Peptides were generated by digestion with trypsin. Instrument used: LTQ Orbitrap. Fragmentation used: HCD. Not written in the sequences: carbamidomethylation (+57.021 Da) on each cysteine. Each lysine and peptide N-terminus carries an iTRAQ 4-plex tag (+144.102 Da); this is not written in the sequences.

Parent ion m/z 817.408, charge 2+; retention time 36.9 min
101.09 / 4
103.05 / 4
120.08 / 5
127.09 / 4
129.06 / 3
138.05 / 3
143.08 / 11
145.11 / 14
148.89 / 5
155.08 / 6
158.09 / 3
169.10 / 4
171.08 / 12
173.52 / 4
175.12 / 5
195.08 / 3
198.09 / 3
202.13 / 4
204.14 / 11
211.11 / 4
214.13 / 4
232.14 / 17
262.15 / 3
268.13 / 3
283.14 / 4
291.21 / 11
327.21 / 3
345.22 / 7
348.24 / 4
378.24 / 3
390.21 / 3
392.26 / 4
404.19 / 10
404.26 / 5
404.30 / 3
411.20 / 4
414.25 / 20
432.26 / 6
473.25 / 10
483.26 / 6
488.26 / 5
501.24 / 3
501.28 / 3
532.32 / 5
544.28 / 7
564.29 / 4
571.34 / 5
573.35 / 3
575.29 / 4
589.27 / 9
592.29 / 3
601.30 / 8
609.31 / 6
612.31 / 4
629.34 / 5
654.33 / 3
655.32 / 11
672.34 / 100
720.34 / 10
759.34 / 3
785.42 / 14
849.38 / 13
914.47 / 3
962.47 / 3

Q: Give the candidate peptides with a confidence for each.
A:
  SISCQEIPGQQSR [99%]

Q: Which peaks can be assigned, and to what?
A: 127.09 [int. PG-CO]; 145.11 [tag ion]; 155.08 [int. PG]; 158.09 [y1-NH3]; 175.12 [y1]; 204.14 [a1]; 232.14 [b1]; 262.15 [y2]; 283.14 [int. PGQ]; 327.21 [b2-H2O]; 345.22 [b2]; 390.21 [y3]; 404.26 [a3]; 411.20 [int. PGQQ]; 414.25 [b3-H2O]; 432.26 [b3]; 501.24 [y4-NH3]; 564.29 [a4]; 575.29 [y5]; 592.29 [b4]; 654.33 [y6-H2O]; 655.32 [y6-NH3]; 672.34 [y6]; 720.34 [b5]; 785.42 [y7]; 849.38 [b6]; 914.47 [y8]; 962.47 [b7]

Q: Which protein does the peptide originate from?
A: Properdin (CFP, P27918), residues 334 to 346.

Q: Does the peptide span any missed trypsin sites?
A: No missed sites.

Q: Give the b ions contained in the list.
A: b1, b2, b3, b4, b5, b6 and b7.